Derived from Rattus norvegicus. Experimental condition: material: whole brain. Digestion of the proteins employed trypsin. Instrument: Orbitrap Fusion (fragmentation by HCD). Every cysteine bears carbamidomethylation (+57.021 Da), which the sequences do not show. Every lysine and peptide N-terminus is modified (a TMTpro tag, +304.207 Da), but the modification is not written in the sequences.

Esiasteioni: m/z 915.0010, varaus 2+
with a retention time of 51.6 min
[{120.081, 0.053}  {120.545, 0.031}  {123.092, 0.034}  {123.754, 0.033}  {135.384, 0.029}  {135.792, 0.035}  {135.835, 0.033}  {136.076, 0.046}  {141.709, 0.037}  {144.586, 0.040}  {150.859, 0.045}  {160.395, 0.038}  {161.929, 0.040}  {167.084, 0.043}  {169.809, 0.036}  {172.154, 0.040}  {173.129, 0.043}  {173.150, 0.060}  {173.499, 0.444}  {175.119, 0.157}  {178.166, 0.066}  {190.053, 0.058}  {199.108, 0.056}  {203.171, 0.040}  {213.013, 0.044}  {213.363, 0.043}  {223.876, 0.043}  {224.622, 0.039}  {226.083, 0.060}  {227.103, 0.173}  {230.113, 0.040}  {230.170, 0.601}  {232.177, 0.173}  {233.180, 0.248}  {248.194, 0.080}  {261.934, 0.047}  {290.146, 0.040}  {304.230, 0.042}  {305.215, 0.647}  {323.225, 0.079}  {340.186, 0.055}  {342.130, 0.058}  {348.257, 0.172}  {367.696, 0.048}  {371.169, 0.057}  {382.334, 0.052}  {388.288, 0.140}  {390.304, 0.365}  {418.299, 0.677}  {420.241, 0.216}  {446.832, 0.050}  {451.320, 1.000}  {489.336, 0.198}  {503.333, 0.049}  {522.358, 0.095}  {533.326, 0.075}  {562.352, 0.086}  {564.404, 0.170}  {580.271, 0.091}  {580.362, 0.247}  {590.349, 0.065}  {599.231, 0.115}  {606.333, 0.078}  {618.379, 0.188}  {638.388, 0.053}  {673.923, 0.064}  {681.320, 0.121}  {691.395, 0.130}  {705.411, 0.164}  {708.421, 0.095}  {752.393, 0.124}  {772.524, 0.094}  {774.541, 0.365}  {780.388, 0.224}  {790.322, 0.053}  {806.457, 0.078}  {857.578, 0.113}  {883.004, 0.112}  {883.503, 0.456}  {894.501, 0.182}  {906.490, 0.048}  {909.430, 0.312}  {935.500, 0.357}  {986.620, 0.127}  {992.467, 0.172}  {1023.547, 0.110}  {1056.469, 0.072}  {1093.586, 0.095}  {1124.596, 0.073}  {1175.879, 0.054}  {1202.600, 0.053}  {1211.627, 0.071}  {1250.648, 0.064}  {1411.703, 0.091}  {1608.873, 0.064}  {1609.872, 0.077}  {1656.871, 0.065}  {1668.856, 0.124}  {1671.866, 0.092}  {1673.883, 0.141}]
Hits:
* IAESTEWQEK [near certain, 99%]
Molecular formula: C69[13C]14H131N15[15N]4O26
Theoretical neutral mass: 1827.9864 Da
Mass error: +0.6 ppm
Explained intensity: 37%
Cleavages seen: 9 of 9
Protein's organism: Rattus norvegicus
Order taken from the database: none
Peak annotations:
intact tag	305.22
a1	390.30
b1	418.30
y1	451.32
b2	489.34
y2-H2O	562.35
y2	580.36
b3	618.38
y3-NH3	691.40
b4	705.41
y3	708.42
b5	806.46
y4	894.50
p-NH3(2+)	906.49
b6	935.50
y5	1023.55
y6	1124.60
y7	1211.63
y9	1411.70
Looks chimeric with: DCTVEM[+15.9949]PILK (2+), giving y2 564.40, b2 580.27, b3 681.32, y4 774.54, b4 780.39, b5 909.43, b6 1056.47